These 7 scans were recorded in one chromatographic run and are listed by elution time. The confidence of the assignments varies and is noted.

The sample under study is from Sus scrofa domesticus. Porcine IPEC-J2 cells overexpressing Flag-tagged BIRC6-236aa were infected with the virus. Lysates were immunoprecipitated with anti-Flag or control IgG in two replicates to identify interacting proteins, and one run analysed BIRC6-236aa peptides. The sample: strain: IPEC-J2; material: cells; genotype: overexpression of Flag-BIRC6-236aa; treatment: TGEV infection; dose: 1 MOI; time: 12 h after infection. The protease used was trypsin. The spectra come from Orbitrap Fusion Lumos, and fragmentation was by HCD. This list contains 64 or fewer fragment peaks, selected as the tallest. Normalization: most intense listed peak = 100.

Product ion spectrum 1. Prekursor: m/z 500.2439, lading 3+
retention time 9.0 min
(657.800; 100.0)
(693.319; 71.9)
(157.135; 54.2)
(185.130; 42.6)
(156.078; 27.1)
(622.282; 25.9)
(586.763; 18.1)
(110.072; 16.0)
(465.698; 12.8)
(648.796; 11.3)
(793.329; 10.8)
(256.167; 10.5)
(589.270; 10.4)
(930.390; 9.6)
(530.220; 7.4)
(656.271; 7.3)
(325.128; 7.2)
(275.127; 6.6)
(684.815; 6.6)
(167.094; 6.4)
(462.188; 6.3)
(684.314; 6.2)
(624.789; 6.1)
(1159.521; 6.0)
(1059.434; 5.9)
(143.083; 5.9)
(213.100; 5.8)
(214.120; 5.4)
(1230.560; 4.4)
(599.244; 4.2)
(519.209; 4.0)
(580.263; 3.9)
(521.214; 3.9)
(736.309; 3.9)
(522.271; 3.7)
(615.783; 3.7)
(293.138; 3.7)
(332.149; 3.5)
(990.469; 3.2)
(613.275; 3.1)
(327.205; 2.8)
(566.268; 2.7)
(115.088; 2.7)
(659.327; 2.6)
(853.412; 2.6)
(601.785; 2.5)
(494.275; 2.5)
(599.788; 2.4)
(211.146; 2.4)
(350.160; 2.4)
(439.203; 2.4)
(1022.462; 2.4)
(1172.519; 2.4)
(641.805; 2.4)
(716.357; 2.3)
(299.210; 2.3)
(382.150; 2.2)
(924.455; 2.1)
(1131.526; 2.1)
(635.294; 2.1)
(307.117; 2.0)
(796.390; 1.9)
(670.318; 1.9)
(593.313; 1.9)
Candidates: no confident match

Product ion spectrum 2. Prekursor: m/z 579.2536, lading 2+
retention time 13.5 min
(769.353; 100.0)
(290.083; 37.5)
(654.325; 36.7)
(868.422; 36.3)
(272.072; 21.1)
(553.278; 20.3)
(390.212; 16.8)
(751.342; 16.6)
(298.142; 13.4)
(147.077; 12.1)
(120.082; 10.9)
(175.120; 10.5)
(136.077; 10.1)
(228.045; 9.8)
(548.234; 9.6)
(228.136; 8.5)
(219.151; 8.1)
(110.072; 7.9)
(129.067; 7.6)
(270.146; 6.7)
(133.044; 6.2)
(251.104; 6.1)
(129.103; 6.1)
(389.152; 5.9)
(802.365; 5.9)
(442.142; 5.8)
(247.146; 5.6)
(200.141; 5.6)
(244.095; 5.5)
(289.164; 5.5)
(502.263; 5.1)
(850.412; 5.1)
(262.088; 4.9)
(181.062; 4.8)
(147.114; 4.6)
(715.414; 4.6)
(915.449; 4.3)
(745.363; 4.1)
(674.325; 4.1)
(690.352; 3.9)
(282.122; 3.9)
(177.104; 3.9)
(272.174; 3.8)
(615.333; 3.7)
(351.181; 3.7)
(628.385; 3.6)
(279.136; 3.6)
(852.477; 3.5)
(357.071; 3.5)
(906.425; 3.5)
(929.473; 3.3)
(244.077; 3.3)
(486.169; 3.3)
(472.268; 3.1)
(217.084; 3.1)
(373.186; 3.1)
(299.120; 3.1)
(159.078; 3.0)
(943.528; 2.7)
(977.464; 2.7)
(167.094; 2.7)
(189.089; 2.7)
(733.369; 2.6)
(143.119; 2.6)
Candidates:
- (+27.99)-TC(+57.02)VDTYTNR 90%
Modified residues: formylation on the N-terminus and carbamidomethylation on C2
Peak assignments:
* 175.120 = y1
* 289.164 = y2
* 390.212 = y3
* 553.278 = y4
* 654.325 = y5
* 769.353 = y6
* 868.422 = y7
* 290.083 = b2
* 389.152 = b3
* 373.186 = y3-NH3
* 751.342 = y6-H2O
* 850.412 = y7-H2O
* 272.072 = b2-H2O
* 486.169 = b4-H2O
* 262.088 = a2
* 189.089 = internal DT-CO
* 217.084 = internal DT
* 133.044 = C(cam) immonium
* 136.077 = Y immonium

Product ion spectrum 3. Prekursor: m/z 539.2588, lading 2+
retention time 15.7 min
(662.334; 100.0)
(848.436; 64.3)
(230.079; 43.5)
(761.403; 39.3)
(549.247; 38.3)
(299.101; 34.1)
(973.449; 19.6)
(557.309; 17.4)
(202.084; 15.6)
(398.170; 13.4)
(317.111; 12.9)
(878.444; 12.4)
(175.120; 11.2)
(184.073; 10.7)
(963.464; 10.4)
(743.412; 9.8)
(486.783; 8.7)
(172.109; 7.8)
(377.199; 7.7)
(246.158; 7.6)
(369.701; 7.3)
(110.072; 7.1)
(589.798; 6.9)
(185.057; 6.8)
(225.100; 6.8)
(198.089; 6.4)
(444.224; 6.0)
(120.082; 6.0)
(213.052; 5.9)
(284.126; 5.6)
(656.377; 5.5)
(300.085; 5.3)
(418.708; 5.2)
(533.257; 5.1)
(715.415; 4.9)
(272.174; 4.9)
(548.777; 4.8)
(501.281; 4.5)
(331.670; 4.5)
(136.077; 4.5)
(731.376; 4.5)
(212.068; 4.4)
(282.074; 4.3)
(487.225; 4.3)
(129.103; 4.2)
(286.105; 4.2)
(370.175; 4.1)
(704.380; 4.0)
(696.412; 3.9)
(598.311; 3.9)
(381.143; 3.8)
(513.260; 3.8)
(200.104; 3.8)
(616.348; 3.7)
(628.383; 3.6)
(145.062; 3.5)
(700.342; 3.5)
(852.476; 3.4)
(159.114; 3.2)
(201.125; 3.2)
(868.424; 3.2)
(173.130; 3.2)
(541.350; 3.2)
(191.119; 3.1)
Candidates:
- NDSVLD(+57.02)MAR 70%
Peak assignments:
* 175.120 = y1
* 246.158 = y2
* 377.199 = y3
* 549.247 = y4
* 662.334 = y5
* 331.670 = y5²⁺
* 761.403 = y6
* 848.436 = y7
* 963.464 = y8
* 230.079 = b2
* 317.111 = b3
* 212.068 = b2-H2O
* 213.052 = b2-NH3
* 299.101 = b3-H2O
* 300.085 = b3-NH3
* 398.170 = b4-H2O
* 202.084 = a2

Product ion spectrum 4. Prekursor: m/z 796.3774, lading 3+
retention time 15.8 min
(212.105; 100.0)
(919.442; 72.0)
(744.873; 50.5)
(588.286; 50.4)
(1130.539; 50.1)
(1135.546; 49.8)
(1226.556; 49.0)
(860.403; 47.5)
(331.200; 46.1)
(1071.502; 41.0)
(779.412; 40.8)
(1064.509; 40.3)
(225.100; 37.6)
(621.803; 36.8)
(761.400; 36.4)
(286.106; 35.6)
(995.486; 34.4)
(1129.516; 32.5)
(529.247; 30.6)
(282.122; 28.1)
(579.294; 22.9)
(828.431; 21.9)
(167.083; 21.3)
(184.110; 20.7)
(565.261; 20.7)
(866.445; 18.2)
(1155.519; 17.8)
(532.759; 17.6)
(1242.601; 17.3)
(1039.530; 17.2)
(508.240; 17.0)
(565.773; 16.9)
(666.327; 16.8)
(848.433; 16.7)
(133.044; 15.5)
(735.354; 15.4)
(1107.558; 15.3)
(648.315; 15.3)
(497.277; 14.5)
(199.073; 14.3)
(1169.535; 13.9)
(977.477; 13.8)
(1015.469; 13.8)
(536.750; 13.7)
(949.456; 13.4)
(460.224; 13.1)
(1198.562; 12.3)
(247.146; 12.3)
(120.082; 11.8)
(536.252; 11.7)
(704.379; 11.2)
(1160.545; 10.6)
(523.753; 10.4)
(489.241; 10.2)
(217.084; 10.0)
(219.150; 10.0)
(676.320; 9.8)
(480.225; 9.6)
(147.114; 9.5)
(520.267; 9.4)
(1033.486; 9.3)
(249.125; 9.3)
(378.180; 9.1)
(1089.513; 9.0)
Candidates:
- ASPAPGSGHPEGPGAHLEMNSLDR selected as M+3 30%
Peak assignments:
* 735.354 = y6
* 977.477 = y8
* 489.241 = y8²⁺
* 1242.601 = y11
* 621.803 = y11²⁺

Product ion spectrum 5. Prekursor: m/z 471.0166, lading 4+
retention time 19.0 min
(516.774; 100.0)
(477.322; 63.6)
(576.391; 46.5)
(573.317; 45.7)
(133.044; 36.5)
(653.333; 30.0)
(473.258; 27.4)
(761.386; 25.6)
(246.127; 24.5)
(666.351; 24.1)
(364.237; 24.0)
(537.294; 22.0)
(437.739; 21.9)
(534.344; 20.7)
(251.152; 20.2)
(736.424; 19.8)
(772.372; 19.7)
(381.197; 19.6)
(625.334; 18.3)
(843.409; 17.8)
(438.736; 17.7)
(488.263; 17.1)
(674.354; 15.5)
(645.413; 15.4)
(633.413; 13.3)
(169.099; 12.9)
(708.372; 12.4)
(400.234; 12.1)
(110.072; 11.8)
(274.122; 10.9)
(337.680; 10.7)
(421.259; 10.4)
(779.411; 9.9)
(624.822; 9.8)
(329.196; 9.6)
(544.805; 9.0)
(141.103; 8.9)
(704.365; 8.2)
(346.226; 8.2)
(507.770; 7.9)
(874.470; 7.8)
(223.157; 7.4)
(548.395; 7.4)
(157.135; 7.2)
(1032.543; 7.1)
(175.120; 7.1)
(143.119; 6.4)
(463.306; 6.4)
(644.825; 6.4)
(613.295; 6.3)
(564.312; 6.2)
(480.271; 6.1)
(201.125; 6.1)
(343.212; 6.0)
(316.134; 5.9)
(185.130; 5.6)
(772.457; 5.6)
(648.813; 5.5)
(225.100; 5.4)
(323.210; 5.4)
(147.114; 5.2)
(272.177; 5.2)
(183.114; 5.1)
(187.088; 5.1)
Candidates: not identified

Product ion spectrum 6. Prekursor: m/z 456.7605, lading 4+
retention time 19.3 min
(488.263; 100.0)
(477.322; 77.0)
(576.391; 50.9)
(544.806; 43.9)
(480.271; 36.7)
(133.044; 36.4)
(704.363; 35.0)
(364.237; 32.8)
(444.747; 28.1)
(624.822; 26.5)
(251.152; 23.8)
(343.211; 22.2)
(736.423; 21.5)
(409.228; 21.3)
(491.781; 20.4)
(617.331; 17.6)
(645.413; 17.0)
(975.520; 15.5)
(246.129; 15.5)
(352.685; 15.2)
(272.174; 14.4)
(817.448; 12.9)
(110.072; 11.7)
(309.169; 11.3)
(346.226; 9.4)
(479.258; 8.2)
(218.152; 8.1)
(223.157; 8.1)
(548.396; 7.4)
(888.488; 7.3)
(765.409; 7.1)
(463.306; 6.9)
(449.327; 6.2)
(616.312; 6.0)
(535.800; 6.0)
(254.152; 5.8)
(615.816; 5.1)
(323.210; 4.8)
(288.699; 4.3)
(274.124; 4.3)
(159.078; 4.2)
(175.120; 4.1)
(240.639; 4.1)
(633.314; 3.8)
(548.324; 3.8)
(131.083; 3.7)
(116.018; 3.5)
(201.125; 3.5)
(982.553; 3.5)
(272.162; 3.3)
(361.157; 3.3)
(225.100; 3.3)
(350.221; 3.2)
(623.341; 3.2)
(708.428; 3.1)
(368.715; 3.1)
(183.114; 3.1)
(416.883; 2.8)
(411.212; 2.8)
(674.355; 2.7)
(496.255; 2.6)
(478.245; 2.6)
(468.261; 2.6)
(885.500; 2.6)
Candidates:
- HLILVC(+57.02)LSALSHHAPR 99%
Modified residues: carbamidomethylation on C6; Cleavage: one end was not made by the enzyme
Peak assignments:
* 175.120 = y1
* 272.174 = y2
* 343.211 = y3
* 480.271 = y4
* 240.639 = y4²⁺
* 617.331 = y5
* 309.169 = y5²⁺
* 704.363 = y6
* 352.685 = y6²⁺
* 817.448 = y7
* 409.228 = y7²⁺
* 888.488 = y8
* 444.747 = y8²⁺
* 975.520 = y9
* 488.263 = y9²⁺
* 544.806 = y10²⁺
* 624.822 = y11²⁺
* 416.883 = y11³⁺
* 674.355 = y12²⁺
* 251.152 = b2
* 364.237 = b3
* 477.322 = b4
* 576.391 = b5
* 288.699 = b5²⁺
* 736.423 = b6
* 368.715 = b6²⁺
* 479.258 = y9-H2O²⁺
* 535.800 = y10-H2O²⁺
* 615.816 = y11-H2O²⁺
* 616.312 = y11-NH3²⁺
* 346.226 = b3-H2O
* 223.157 = a2
* 449.327 = a4
* 548.396 = a5
* 708.428 = a6
* 131.083 = internal SA-CO
* 159.078 = internal SA
* 183.114 = internal LS-H2O
* 201.125 = internal LS
* 225.100 = internal SH
* 246.129 = internal C(+57.02)L-CO
* 254.152 = internal LSA-H2O
* 272.162 = internal LSA
* 274.124 = internal C(+57.02)L
* 361.157 = internal C(+57.02)LS
* 110.072 = H immonium
* 133.044 = C(cam) immonium

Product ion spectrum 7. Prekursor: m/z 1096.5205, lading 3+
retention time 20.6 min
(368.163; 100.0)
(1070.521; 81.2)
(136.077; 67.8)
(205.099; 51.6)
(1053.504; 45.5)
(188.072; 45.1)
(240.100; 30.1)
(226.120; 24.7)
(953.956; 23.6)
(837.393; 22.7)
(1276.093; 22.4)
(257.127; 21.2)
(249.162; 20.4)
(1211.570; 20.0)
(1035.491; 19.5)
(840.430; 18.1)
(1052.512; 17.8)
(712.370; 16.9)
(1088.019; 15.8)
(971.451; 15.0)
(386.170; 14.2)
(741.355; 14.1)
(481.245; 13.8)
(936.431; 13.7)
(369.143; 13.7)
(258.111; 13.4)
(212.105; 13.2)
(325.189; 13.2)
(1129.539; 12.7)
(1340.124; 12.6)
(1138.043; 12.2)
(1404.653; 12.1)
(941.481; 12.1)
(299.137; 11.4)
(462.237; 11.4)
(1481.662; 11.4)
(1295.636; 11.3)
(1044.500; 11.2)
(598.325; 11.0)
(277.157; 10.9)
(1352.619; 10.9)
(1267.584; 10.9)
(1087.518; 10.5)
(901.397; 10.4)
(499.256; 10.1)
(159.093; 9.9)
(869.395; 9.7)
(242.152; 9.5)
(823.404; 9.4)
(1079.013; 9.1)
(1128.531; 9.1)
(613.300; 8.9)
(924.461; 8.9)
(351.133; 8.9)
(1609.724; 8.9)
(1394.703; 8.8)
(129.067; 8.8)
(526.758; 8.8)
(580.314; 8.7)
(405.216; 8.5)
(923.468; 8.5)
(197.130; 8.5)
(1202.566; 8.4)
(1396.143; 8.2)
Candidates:
- VPNSSLNQTEPQVSSSHNPTSTEEQQLYW 98%
Modified residues: none; Cleavage: one end was not made by the enzyme
Peak assignments:
* 205.099 = y1
* 368.163 = y2
* 481.245 = y3
* 197.130 = b2
* 598.325 = b6
* 712.370 = b7
* 840.430 = b8
* 941.481 = b9
* 1070.521 = b10
* 1295.636 = b12
* 1394.703 = b13
* 953.956 = b18²⁺
* 1211.570 = b23²⁺
* 1276.093 = b24²⁺
* 1340.124 = b25²⁺
* 580.314 = b6-H2O
* 823.404 = b8-NH3
* 923.468 = b9-H2O
* 1052.512 = b10-H2O
* 1044.500 = b20-NH3²⁺
* 1087.518 = b21-H2O²⁺
* 1088.019 = b21-NH3²⁺
* 1138.043 = b22-H2O²⁺
* 1202.566 = b23-H2O²⁺
* 1267.584 = b24-NH3²⁺
* 212.105 = internal PN
* 226.120 = internal PQ
* 240.100 = internal EQ-H2O
* 242.152 = internal QL
* 249.162 = internal LY-CO
* 257.127 = internal QQ
* 258.111 = internal EQ
* 277.157 = internal LY
* 299.137 = internal PNS
* 325.189 = internal PQV
* 386.170 = internal EQQ
* 405.216 = internal QLY
* 499.256 = internal EQQL
* 613.300 = internal PNSSLN
* 136.077 = Y immonium
* 159.093 = W immonium